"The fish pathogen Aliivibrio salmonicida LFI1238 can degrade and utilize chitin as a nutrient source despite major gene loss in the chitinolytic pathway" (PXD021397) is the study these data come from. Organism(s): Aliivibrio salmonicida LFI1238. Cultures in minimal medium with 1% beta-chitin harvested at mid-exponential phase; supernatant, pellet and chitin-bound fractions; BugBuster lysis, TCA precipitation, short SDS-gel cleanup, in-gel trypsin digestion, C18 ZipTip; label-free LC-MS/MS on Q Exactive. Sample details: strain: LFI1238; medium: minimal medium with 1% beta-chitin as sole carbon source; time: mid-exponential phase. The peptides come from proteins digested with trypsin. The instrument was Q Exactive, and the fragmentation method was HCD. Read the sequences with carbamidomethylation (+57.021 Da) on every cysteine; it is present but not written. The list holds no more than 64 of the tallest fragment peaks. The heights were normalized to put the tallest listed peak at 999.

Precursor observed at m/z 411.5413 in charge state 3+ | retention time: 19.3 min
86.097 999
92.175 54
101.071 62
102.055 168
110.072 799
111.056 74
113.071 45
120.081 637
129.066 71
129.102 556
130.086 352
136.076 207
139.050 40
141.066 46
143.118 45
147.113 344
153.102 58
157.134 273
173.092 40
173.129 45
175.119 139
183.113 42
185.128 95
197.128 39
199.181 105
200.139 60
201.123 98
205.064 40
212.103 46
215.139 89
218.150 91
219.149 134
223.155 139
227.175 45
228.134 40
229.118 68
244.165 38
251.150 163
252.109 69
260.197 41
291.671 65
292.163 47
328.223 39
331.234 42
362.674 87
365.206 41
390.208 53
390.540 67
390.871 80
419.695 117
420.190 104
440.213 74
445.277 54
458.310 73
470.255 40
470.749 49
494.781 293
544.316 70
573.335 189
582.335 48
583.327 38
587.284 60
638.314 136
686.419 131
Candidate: M(ox)GAEVFHNLAK, 0.99
Elemental formula: C54H85N15O16S
Precursor error: +0.1 ppm
Explained intensity: 66%
Bond coverage: 7 of 10
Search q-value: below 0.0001
Taxon: Aliivibrio salmonicida
Residues whose order the peaks leave open: M1-G2, A3-V5
Peak labels:
m/z 86.097: L/I immonium
m/z 110.072: H immonium
m/z 120.081: F immonium
m/z 129.102: y1-H2O
m/z 130.086: y1-NH3
m/z 147.113: y1
m/z 157.134: int LA-CO
m/z 102.055: E immonium
m/z 201.123: y2-NH3
m/z 185.128: int LA
m/z 218.150: y2
m/z 390.871: p-CH4SO³⁺+2i
m/z 440.213: b5-CH4SO
m/z 129.066: int GA
m/z 252.109: int HN
m/z 229.118: int EV
m/z 390.540: p-CH4SO³⁺+i
m/z 291.671: y5²⁺
m/z 101.071: int GA-CO
m/z 587.284: b6-CH4SO
m/z 200.139: y2-H2O
m/z 445.277: y4
m/z 390.208: p-CH4SO³⁺
m/z 470.749: y8-NH3²⁺
m/z 582.335: y5
m/z 212.103: b3-CH4SO
m/z 141.066: b2-CH4SO
m/z 331.234: y3
m/z 365.206: y6²⁺
m/z 470.255: y8-H2O²⁺
m/z 228.134: int NL
m/z 205.064: b2